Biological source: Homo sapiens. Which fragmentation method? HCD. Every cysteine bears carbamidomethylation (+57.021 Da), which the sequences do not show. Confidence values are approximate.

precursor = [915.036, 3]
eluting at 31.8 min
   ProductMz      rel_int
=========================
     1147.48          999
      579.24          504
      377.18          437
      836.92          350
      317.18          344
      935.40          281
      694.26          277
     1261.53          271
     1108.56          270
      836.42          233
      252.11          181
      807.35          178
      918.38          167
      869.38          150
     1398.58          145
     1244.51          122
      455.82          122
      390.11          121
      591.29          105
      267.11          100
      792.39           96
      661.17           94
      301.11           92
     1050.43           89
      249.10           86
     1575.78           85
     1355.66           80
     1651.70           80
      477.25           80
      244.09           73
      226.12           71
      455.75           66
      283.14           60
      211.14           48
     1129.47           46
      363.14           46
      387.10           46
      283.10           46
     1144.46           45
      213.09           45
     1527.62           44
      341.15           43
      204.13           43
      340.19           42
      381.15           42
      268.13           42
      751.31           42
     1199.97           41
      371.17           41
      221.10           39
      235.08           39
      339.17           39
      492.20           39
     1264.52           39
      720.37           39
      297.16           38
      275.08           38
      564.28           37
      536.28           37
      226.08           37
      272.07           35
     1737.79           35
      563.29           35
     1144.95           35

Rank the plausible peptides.
1. GVGDQCDNCPLEHNPDQLDSDSDR (prob. 99%)

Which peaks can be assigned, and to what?
377.18 y3, 492.20 y4, 579.24 y5, 694.26 y6, 807.35 y7, 935.40 y8, 1050.43 y9, 1147.48 y10, 1261.53 y11, 1398.58 y12, 1527.62 y13, 1737.79 y15, 869.38 y15++, 918.38 y8-NH3, 1129.47 y10-H2O, 1244.51 y11-NH3, 211.14 PL internal, 213.09 PD internal, 244.09 DQ internal, 249.10 EH-H2O internal, 252.11 HN internal, 267.11 EH internal, 275.08 NC internal, 301.11 GDQ internal, 340.19 PLE internal, 341.15 PDQ internal, 363.14 EHN-H2O internal, 371.17 CPL internal, 381.15 EHN internal, 390.11 CDN internal, 477.25 PLEH internal, 591.29 PLEHN internal

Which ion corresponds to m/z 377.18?
m/z 377.18 is assigned as y3, that is, the last 3 residues (SDR), charge 1+.

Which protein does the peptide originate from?
Thrombospondin-1 (THBS1, P07996), residues 828 to 851.